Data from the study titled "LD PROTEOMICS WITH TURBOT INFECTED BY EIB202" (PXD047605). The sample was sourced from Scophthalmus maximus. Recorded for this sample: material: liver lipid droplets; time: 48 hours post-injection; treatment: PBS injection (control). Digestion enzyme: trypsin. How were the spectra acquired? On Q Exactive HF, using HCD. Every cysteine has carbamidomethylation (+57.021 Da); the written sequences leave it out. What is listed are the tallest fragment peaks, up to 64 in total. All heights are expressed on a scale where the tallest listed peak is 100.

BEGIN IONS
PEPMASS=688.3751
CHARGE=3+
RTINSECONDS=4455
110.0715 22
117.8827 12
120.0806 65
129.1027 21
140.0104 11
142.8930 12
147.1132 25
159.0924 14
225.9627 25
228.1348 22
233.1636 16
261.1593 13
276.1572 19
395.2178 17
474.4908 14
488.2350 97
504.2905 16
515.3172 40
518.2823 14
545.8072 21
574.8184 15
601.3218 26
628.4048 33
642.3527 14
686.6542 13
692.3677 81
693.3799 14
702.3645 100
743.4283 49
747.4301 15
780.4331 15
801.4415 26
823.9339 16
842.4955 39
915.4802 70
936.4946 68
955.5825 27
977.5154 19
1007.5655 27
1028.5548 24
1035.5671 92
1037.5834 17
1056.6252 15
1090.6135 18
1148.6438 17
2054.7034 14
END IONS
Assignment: GIDIHGVPFVINVTLPDEK
Estimated confidence: 0.99
PTMs: none; Chemical formula: C95H151N23O28; Explained intensity: 62%; Bonds covered: 11 of 18; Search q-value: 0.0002; Measured neutral mass: 2062.103 Da; Residues the ladder does not order: G1-V7, P16-D17
What each peak is:
* 702.3645 = y6
* 488.2350 = y4
* 1035.5671 = b10
* 692.3677 = b7
* 915.4802 = y8
* 936.4946 = b9
* 120.0806 = imm. F
* 801.4415 = y7
* 601.3218 = y5
* 147.1132 = y1
* 1028.5548 = y9
* 228.1348 = int(IN)
* 110.0715 = imm. H
* 129.1027 = y1-H2O
* 276.1572 = y2
* 395.2178 = b8²⁺
* 1148.6438 = b11
* 823.9339 = y15-H2O²⁺
* 574.8184 = b11²⁺
* 518.2823 = b10²⁺
Further peaks fit a co-eluting peptide: IFSPHVVNLTLVDLPGITK, 3+, precursor 688.40. Ions: b2 261.1593, y5 515.3172, y6 628.4048, y7 743.4283, y8 842.4955, y9 955.5825, b9 1007.5655, y10 1056.6252